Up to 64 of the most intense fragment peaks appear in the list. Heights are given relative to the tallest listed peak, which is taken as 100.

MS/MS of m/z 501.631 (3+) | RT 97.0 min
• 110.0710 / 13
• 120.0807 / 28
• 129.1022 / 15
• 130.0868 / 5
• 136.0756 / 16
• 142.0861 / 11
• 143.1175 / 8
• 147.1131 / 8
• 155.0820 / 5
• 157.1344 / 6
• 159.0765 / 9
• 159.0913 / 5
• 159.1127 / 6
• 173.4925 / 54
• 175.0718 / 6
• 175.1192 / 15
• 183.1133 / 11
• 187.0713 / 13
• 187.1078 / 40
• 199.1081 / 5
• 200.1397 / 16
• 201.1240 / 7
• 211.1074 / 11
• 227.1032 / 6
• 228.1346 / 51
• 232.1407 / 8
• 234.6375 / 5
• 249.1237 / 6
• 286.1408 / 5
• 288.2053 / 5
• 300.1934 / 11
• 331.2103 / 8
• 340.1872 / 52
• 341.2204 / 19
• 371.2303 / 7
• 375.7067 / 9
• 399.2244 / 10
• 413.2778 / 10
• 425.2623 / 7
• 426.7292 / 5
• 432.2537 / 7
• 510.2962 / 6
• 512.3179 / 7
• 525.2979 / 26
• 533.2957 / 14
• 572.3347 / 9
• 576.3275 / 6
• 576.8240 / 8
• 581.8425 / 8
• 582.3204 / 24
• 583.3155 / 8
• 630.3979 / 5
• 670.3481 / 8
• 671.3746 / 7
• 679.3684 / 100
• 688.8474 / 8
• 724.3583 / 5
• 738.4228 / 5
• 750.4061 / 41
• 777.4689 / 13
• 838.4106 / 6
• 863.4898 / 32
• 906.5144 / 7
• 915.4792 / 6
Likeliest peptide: LNILK(+58.01)LAPGGHVGR
How sure: favoured
Not ruled out: none found
Observed mass: 1501.871 Da
Assigned peaks:
• 110.0710 / 13 "H immonium"
• 120.0807 / 28 "n/a"
• 129.1022 / 15 "n/a"
• 130.0868 / 5 "n/a"
• 136.0756 / 16 "n/a"
• 142.0861 / 11 "n/a"
• 143.1175 / 8 "n/a"
• 147.1131 / 8 "n/a"
• 155.0820 / 5 "PG internal"
• 157.1344 / 6 "n/a"
• 159.0765 / 9 "n/a"
• 159.0913 / 5 "n/a"
• 159.1127 / 6 "n/a"
• 173.4925 / 54 "n/a"
• 175.0718 / 6 "n/a"
• 175.1192 / 15 "y1+"
• 183.1133 / 11 "n/a"
• 187.0713 / 13 "n/a"
• 187.1078 / 40 "n/a"
• 199.1081 / 5 "n/a"
• 200.1397 / 16 "a2+"
• 201.1240 / 7 "n/a"
• 211.1074 / 11 "b2-NH3+"
• 227.1032 / 6 "n/a"
• 228.1346 / 51 "b2+"
• 232.1407 / 8 "y2+"
• 234.6375 / 5 "y4++"
• 249.1237 / 6 "n/a"
• 286.1408 / 5 "n/a"
• 288.2053 / 5 "n/a"
• 300.1934 / 11 "LK(+58.01) internal"
• 331.2103 / 8 "y3+"
• 340.1872 / 52 "y7++"
• 341.2204 / 19 "b3+"
• 371.2303 / 7 "K(+58.01)LA internal"
• 375.7067 / 9 "y8++"
• 399.2244 / 10 "n/a"
• 413.2778 / 10 "ILK(+58.01) internal"
• 425.2623 / 7 "n/a"
• 426.7292 / 5 "n/a"
• 432.2537 / 7 "y9++"
• 510.2962 / 6 "n/a"
• 512.3179 / 7 "n/a"
• 525.2979 / 26 "y5+"
• 533.2957 / 14 "n/a"
• 572.3347 / 9 "n/a"
• 576.3275 / 6 "n/a"
• 576.8240 / 8 "n/a"
• 581.8425 / 8 "y11++"
• 582.3204 / 24 "y6+"
• 583.3155 / 8 "n/a"
• 630.3979 / 5 "n/a"
• 670.3481 / 8 "n/a"
• 671.3746 / 7 "n/a"
• 679.3684 / 100 "y7+"
• 688.8474 / 8 "n/a"
• 724.3583 / 5 "n/a"
• 738.4228 / 5 "n/a"
• 750.4061 / 41 "y8+"
• 777.4689 / 13 "n/a"
• 838.4106 / 6 "n/a"
• 863.4898 / 32 "y9+"
• 906.5144 / 7 "n/a"
• 915.4792 / 6 "n/a"

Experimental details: Organism(s): Homo sapiens. Proteins were cut into peptides with trypsin. What were the spectra measured on? Orbitrap Fusion.